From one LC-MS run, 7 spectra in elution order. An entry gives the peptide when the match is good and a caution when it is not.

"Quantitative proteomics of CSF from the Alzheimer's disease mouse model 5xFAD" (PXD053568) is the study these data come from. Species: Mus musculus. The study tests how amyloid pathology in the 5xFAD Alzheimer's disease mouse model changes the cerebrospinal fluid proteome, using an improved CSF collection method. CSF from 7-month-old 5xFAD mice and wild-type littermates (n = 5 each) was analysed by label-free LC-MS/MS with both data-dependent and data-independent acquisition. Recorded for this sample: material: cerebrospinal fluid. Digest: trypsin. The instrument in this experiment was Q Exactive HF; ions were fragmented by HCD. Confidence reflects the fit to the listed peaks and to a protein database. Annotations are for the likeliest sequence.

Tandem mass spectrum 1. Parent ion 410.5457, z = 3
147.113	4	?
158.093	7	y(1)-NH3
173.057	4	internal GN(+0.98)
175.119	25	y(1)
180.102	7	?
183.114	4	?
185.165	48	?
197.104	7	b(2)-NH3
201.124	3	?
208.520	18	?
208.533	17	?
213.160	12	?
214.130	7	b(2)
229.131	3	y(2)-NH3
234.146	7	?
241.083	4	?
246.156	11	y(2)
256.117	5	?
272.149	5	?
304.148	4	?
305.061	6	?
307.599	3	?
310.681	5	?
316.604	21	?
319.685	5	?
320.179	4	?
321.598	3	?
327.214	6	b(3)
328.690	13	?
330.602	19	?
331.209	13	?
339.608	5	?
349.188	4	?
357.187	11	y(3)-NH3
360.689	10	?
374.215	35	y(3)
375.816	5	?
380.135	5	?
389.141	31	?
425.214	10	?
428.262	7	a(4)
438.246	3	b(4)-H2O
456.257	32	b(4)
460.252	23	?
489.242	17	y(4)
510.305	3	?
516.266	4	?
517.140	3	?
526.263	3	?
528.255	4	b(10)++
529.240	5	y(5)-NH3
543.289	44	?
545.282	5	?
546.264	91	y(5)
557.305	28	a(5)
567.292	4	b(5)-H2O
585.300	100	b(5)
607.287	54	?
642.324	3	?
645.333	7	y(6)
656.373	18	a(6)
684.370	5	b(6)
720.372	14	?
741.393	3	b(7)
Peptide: GRLEEVGN(+0.98)QAR (confidence 99%)
Matched intensity: 49%
From protein: Apolipoprotein E (Apoe, P08226)
Residues: 226-236
Protein's organism: Mus musculus
Residues the ladder does not order: G1-R2

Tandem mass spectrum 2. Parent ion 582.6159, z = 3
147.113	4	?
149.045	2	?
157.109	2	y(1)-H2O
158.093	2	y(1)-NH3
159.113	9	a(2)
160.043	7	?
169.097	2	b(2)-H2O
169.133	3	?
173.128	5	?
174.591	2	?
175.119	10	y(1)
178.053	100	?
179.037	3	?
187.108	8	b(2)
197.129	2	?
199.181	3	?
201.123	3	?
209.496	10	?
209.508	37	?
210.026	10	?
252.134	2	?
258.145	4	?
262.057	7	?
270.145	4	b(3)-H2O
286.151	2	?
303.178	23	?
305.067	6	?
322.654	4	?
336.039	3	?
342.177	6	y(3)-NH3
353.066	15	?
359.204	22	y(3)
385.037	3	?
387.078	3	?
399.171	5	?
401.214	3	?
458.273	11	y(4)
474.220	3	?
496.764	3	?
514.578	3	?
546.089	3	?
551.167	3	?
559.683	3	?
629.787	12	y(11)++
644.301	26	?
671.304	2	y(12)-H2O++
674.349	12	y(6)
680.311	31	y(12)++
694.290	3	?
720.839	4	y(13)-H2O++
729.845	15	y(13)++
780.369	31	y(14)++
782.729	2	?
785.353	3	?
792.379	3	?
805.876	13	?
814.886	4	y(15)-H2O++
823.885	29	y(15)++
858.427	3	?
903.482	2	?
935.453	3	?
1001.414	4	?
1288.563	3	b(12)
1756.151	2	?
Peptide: VSTVTTH(+57.02)SSDSEVPSR (confidence 60%); or VSTVTTHSSD(+57.02)SEVPSR (confidence 10%)
The fragments leave the site open.

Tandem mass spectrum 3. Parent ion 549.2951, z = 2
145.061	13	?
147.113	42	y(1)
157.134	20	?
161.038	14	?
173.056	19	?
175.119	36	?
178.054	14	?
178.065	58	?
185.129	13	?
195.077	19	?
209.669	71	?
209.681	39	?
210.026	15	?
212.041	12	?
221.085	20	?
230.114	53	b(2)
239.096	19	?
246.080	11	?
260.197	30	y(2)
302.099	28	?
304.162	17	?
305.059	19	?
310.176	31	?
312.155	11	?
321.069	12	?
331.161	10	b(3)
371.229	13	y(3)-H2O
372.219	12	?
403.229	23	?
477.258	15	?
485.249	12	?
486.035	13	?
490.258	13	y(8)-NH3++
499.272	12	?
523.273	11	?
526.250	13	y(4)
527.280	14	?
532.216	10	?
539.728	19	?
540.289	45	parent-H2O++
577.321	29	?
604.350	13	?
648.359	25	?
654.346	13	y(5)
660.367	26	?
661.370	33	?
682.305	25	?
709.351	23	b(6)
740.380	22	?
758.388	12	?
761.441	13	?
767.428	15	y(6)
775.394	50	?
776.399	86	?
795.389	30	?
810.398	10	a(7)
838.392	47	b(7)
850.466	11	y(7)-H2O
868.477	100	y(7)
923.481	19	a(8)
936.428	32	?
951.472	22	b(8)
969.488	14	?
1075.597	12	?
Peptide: TQTLKDELK and a sodium ion in place of a proton (+21.982 Da), position not fixed by the fragments (confidence 90%)
From protein: Prostaglandin-H2 D-isomerase (Ptgds, O09114)
Residues: 152-160
Protein's organism: Mus musculus

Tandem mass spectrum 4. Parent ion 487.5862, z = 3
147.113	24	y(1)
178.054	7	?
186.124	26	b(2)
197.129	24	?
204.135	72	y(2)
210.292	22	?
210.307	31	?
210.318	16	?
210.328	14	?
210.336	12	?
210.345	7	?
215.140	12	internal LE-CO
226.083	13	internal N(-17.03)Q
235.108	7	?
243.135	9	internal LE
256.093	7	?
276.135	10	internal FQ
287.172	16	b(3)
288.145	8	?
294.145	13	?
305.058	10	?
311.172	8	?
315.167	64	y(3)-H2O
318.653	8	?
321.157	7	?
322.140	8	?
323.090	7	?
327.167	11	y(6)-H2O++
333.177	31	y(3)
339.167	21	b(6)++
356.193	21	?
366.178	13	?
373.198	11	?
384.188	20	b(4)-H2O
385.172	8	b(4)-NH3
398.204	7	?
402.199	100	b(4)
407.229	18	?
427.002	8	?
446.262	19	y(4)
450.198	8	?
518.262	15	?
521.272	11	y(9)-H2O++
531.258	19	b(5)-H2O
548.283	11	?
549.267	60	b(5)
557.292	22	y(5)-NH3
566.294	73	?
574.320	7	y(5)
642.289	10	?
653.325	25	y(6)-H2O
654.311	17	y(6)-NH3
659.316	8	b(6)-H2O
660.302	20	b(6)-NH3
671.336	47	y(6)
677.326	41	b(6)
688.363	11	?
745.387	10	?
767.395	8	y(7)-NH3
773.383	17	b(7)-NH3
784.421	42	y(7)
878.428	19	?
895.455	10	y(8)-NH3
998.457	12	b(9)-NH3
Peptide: KGTDFQLN(-17.03)QLEGK (confidence 70%)

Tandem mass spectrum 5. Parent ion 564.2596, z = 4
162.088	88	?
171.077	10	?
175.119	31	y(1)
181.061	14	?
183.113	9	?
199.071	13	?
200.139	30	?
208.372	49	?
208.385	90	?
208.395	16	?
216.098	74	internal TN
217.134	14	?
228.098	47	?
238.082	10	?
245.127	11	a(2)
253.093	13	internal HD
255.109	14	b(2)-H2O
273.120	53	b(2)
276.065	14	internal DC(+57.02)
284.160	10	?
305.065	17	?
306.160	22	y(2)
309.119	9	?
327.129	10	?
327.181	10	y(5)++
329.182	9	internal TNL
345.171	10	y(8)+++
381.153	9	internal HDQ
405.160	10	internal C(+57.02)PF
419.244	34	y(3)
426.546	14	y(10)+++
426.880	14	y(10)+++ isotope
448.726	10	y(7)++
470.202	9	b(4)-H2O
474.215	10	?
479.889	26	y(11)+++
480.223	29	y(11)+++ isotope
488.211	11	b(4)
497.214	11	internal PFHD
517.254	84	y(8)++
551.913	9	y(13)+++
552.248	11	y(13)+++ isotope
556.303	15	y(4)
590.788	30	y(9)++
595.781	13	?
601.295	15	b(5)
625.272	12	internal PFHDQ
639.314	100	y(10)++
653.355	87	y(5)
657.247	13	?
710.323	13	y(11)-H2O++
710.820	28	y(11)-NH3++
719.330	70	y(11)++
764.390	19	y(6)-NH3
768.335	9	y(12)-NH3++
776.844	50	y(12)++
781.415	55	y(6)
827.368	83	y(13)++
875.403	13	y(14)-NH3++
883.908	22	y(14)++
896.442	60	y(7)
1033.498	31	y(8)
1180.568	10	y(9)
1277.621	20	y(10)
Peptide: (+57.02)-SQTNLTDC(+57.02)PFHDQPHLMR (confidence 50%)

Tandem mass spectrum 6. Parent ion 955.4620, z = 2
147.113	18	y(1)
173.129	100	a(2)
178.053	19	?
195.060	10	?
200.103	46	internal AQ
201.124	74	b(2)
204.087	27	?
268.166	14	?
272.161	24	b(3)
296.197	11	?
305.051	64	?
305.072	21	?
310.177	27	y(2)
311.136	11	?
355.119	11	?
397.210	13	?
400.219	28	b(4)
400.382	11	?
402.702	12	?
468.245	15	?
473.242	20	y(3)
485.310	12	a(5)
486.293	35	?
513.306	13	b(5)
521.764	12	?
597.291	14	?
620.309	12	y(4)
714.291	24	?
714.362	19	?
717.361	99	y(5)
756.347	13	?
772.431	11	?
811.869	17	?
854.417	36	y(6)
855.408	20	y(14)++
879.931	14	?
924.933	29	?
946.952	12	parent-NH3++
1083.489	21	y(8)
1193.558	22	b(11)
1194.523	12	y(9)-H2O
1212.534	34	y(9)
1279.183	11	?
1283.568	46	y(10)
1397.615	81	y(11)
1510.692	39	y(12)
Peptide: SIAQLNAENDHPFYYK (confidence 99%)
Matched intensity: 65%
From protein: Kininogen-1 (Kng1, O08677)
Residues: 284-299
Protein's organism: Mus musculus
Peptide ends: one end was not made by the enzyme
Residues the ladder does not order: S1-I2, N9-D10

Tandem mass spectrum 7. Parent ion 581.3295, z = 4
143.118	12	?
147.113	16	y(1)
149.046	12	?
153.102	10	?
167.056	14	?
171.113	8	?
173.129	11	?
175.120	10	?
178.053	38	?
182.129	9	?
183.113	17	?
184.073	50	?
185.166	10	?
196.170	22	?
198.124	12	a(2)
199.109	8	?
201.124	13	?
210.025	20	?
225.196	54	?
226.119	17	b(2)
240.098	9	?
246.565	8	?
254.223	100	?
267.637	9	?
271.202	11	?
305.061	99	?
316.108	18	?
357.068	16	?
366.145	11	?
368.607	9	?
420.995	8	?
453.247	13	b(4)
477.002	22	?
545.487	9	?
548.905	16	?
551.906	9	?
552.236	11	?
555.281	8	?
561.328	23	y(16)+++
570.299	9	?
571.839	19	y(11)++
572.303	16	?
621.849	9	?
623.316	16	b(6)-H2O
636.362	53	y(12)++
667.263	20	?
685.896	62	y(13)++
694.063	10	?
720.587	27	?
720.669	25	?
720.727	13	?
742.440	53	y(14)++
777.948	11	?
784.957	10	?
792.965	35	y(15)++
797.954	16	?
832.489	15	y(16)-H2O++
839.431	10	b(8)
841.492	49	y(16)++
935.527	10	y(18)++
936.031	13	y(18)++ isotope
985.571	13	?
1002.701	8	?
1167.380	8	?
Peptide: (+57.02)-APQVSTPTLVEAARNLGRVGTK (confidence 30%)